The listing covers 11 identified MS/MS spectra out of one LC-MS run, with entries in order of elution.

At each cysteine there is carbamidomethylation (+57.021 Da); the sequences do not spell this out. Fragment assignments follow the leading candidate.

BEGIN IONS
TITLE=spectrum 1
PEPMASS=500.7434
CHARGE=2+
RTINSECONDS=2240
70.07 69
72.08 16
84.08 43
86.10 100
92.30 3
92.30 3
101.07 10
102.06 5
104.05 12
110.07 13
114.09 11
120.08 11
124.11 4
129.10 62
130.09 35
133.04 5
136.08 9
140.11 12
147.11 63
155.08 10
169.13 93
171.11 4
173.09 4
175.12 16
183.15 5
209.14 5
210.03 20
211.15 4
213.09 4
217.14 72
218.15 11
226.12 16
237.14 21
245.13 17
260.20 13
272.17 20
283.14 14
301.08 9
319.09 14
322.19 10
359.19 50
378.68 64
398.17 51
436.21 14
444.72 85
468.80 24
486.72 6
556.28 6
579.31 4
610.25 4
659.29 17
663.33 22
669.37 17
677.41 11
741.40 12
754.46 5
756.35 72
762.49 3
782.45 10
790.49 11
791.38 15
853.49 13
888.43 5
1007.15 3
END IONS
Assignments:
  70.07 Imm-P
  84.08 Imm-K-NH3
  86.10 Imm-L/I
  101.07 Imm-Q
  104.05 Imm-M
  129.10 y1-H2O
  130.09 y1-NH3
  147.11 y1
  155.08 int(PG)
  213.09 int(DP)
  217.14 a2
  245.13 b2
  283.14 int(PGQ)
  359.19 y3
  378.68 y7^2
  398.17 int(PGQD)
  610.25 int(PGQDPD)
  659.29 y6
  756.35 y7
Match: LMPGQDPDK
Estimated probability: 0.98
Alternative assignments: none close
Share of listed intensity explained: 55%; Protein's organism: Mus musculus; Observed mass: 999.472 Da

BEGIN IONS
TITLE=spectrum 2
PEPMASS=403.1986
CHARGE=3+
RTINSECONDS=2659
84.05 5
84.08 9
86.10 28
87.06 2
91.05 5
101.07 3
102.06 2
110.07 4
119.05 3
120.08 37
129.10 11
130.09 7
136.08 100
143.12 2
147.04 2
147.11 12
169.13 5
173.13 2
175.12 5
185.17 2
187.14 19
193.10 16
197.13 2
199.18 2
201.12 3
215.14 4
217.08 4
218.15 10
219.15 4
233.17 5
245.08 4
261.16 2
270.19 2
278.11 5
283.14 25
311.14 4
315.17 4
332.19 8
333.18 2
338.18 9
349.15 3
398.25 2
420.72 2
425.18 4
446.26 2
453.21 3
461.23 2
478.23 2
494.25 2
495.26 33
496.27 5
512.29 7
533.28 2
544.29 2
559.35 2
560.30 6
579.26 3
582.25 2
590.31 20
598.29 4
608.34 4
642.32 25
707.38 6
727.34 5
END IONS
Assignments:
  84.05 Imm-E-H2O
  84.08 Imm-K-NH3
  86.10 Imm-L/I
  87.06 Imm-N
  102.06 Imm-E
  110.07 Imm-H
  120.08 Imm-F
  129.10 y1-H2O
  130.09 y1-NH3
  136.08 Imm-Y
  147.11 y1
  193.10 a2
  201.12 y2-NH3
  218.15 y2
  233.17 int(FL-CO)
  261.16 int(FL)
  283.14 int(YF-CO)
  311.14 int(YF)
  420.72 y7^2
  461.23 y4
  494.25 y8^2
  598.29 y5
  727.34 y6
Match: GYFLEHNEAK
Estimated probability: 0.98
Alternative assignments: none close
Share of listed intensity explained: 56%; Protein's organism: Mus musculus; Observed mass: 1206.574 Da

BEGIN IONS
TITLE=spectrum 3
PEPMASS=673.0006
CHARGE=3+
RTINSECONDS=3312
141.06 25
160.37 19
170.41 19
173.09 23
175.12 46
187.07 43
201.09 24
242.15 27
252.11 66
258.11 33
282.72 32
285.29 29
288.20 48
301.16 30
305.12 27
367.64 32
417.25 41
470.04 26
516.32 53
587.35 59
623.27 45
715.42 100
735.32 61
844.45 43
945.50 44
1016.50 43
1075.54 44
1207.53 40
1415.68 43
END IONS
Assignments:
  173.09 int(TA)
  175.12 y1
  187.07 b2
  201.09 int(AE)
  258.11 b3
  288.20 y2
  417.25 y3
  516.32 y4
  587.35 y5
  715.42 y6
  844.45 y7
  945.50 y8
Match: ADAEAGKEQTATEQAVEIR
Estimated probability: 0.99
Alternative assignments: none close
Share of listed intensity explained: 48%; Protein's organism: Mus musculus; Observed mass: 2015.980 Da

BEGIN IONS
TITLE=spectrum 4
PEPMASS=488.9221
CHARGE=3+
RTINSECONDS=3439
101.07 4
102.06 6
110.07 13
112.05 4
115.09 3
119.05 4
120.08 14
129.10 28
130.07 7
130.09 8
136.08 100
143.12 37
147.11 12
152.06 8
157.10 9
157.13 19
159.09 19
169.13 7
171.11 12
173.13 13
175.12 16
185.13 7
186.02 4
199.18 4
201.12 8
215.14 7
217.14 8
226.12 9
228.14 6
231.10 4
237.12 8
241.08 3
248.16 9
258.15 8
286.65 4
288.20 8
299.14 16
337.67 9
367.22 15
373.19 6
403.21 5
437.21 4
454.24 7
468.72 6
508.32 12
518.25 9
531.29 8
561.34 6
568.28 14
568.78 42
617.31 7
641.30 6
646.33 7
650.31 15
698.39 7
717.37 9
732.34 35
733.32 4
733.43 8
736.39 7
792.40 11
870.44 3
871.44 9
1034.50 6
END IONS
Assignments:
  101.07 Imm-Q
  120.08 Imm-F
  129.10 y1-H2O
  130.09 y1-NH3
  136.08 Imm-Y
  147.11 y1
  248.16 y2
  367.22 y6^2
  373.19 int(PQF)
  437.21 b5-NH3
  454.24 b5
  508.32 y4
  617.31 b6
  732.34 b7
  733.43 y6
Match: KGPNGYDPQFITK
Estimated probability: 0.99
Alternative assignments: none close
Share of listed intensity explained: 37%; Protein's organism: Mus musculus; Observed mass: 1463.744 Da

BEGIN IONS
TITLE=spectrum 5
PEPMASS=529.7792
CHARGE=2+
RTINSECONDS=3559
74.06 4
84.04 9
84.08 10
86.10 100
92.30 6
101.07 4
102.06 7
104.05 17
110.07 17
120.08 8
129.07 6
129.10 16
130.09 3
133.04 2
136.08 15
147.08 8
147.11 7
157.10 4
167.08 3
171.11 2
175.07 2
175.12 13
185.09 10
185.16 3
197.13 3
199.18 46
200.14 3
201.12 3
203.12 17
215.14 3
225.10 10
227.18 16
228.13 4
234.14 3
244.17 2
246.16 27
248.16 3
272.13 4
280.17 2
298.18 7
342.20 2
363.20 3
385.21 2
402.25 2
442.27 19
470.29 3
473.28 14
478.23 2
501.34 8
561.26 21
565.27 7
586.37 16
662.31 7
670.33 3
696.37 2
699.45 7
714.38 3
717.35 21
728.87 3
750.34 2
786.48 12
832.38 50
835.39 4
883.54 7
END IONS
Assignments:
  84.04 Imm-E-H2O
  86.10 Imm-L/I
  102.06 Imm-E
  129.10 int(GV-CO)
  157.10 int(GV)
  171.11 int(VA)
  175.12 y1
  199.18 a2
  227.18 b2
  228.13 int(GVA)
  246.16 y2
  272.13 int(DGV)
  342.20 b3
  385.21 int(LDGV)
  561.26 y5
  717.35 y7
  832.38 y8
Match: LLDGVAEDAR
Estimated probability: 0.98
Alternative assignments: none close
Share of listed intensity explained: 53%; Protein's organism: Mus musculus; Observed mass: 1057.544 Da

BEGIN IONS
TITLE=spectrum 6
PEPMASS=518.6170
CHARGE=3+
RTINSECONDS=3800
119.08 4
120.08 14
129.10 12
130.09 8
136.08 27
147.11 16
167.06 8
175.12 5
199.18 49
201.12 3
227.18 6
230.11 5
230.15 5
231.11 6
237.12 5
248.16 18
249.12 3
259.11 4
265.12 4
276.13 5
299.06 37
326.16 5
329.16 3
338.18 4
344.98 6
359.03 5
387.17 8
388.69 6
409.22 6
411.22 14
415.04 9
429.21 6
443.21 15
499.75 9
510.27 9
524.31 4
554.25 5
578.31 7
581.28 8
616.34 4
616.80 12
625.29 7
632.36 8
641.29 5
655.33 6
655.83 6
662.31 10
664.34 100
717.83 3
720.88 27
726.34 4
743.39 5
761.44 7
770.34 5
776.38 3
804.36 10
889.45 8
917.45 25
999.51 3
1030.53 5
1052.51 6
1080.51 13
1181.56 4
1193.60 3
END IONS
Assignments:
  129.10 y1-H2O
  130.09 y1-NH3
  136.08 Imm-Y
  147.11 y1
  199.18 a2
  227.18 b2
  230.15 y2-H2O
  237.12 int(TY-CO)
  248.16 y2
  265.12 int(TY)
  329.16 int(GDR)
  411.22 y3
  524.31 y4
  578.31 y9^2
  655.33 y11-H2O^2
  655.83 y11-H2O^2+i
  664.34 y11^2
  720.88 y12^2
  999.51 y8
  1030.53 b9
Match: LIGDRPNTYIYTK
Estimated probability: 0.99
Alternative assignments: none close
Share of listed intensity explained: 49%; Protein's organism: Mus musculus; Observed mass: 1552.829 Da

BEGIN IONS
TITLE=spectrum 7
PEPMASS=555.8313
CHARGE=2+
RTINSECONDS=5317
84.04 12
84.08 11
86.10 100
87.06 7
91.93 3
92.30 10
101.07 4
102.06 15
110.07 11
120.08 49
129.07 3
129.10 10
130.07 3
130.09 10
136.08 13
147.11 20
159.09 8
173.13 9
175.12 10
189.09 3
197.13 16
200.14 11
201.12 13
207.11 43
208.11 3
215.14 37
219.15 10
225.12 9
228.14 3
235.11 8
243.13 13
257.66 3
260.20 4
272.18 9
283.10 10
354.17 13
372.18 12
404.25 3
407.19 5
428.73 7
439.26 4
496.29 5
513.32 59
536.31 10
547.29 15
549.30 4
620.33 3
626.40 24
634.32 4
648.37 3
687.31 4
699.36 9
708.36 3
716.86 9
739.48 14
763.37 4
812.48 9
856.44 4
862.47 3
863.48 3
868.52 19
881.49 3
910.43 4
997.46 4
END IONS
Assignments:
  84.04 Imm-E-H2O
  86.10 Imm-L/I
  101.07 Imm-Q
  102.06 a1
  175.12 y1
  215.14 a2
  225.12 b2-H2O
  243.13 b2
  354.17 b3-H2O
  372.18 b3
  496.29 y4-NH3
  513.32 y4
  626.40 y5
  739.48 y6
  868.52 y7
Match: EIEIIPLQR
Estimated probability: 0.99
Alternative assignments: none close
Share of listed intensity explained: 45%; Protein's organism: Mus musculus; Observed mass: 1109.648 Da

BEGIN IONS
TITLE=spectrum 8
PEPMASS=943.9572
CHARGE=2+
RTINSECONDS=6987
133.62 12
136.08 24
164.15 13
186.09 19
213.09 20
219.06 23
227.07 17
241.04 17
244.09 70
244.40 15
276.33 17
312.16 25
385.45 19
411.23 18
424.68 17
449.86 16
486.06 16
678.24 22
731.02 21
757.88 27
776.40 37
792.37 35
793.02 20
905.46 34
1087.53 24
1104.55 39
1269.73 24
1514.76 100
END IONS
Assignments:
  213.09 int(PD)
  227.07 b2-NH3
  244.09 b2
  312.16 int(PDV)
  757.88 y14^2
  792.37 y7
  905.46 y8
  1087.53 y10-NH3
  1104.55 y10
  1514.76 y14
Match: DQEPDVVQALLQDSSDK
Estimated probability: 0.90
Alternative assignments: none close
Share of listed intensity explained: 53%; Protein's organism: Mus musculus; Observed mass: 1885.900 Da

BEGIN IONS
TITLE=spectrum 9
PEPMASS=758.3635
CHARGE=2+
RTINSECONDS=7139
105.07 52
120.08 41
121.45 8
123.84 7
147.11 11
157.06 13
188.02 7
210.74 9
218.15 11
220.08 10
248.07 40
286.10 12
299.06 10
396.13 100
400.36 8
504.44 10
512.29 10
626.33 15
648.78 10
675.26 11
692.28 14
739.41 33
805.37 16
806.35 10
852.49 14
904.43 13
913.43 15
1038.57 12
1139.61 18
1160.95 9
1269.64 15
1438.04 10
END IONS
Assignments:
  120.08 Imm-F
  147.11 y1
  218.15 y2
  220.08 a2
  248.07 b2
  512.29 y4
  626.33 y5
  739.41 y6
  852.49 y7
  1038.57 y9
  1139.61 y10
Match: SCETDALINFFAK
Estimated probability: 0.99
Alternative assignments: none close
Share of listed intensity explained: 38%; Protein's organism: Mus musculus; Observed mass: 1514.712 Da

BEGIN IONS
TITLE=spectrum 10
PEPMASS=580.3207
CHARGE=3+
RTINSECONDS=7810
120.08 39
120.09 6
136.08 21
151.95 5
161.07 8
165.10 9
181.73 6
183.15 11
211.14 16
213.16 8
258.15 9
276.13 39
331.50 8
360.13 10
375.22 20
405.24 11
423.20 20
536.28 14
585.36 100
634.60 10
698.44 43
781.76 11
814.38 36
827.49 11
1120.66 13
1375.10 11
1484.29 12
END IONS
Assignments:
  120.08 Imm-F
  136.08 Imm-Y
  183.15 int(LP-CO)
  211.14 int(LP)
  213.16 int(IV)
  258.15 y2-H2O
  276.13 b2
  375.22 y3
  405.24 y7-NH3^2
  423.20 b3
  536.28 b4
  585.36 y5
  698.44 y6
  814.38 b6
Match: FQFLYDVQLPIVEK
Estimated probability: 0.99
Alternative assignments: none close
Share of listed intensity explained: 76%; Protein's organism: Mus musculus; Observed mass: 1737.940 Da

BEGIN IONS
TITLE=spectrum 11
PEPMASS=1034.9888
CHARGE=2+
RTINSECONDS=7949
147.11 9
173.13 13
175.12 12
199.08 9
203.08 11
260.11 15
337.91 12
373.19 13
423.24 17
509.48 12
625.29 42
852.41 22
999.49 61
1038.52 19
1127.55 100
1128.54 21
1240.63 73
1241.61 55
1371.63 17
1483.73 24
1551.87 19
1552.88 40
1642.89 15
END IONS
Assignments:
  175.12 y1
  423.24 y3
  625.29 y5
  852.41 y7
  999.49 y8
  1127.55 y9
  1240.63 y10
Match: LDDGWNQIQFNLSDFTR
Estimated probability: 0.90
Alternative assignments: none close
Share of listed intensity explained: 52%; Protein's organism: Mus musculus; Observed mass: 2067.963 Da

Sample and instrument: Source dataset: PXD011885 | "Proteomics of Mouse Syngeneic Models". The specimen is from Mus musculus. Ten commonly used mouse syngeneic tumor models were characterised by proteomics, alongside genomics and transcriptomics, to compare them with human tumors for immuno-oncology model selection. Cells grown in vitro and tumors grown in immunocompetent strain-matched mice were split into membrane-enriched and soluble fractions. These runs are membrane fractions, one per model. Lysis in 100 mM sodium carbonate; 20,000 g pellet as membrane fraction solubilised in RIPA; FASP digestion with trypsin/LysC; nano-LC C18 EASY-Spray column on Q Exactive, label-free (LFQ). Digest: trypsin. The spectra come from Q Exactive, and fragmentation was by HCD.